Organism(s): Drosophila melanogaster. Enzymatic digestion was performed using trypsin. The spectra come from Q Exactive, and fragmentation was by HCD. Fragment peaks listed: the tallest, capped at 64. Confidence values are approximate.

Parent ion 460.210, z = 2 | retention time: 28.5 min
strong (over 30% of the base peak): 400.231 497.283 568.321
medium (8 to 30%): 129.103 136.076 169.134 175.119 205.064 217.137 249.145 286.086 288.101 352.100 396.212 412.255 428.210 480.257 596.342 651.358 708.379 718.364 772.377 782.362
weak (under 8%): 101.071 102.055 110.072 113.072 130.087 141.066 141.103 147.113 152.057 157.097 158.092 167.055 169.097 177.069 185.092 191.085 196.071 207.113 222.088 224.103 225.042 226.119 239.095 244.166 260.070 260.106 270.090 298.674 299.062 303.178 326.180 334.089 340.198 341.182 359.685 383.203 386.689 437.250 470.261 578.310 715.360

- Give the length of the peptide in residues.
  Number of residues: 8.

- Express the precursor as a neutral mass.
  The calculation (m/z − 1.00728) × 2 returns 918.405 Da.

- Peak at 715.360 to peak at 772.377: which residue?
  The step is 57.017; glycine (G) has residue mass 57.021 and matches it.

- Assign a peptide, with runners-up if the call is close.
  M[Oxidation]GM[Oxidation]APPQR, probability 99%

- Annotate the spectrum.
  {"175.119": "y1", "303.178": "y2", "400.231": "y3", "497.283": "y4", "249.145": "y4²⁺", "568.321": "y5", "715.360": "y6", "772.377": "y7", "386.689": "y7²⁺", "205.064": "b2", "352.100": "b3", "158.092": "y1-NH3", "383.203": "y3-NH3", "480.257": "y4-NH3", "651.358": "y6-CH4SO", "708.379": "y7-CH4SO", "141.066": "b2-CH4SO", "288.101": "b3-CH4SO", "334.089": "b3-H2O", "177.069": "a2", "428.210": "prec-CH4SO²⁺", "141.103": "internal-AP-CO", "169.097": "internal-AP", "226.119": "internal-PQ", "101.071": "imm. Q"}

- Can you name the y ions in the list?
  y1, y2, y3, y4, y5, y6 and y7.

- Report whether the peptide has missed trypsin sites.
  No missed cleavages.

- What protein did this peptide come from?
  Factor interacting with poly(A) polymerase 1 (Fip1, Q9VN31), residues 495 to 502.

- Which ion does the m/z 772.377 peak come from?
  Ion: y7. m/z: 772.377. Corresponds to the last 7 residues (GMAPPQR), charge 1+.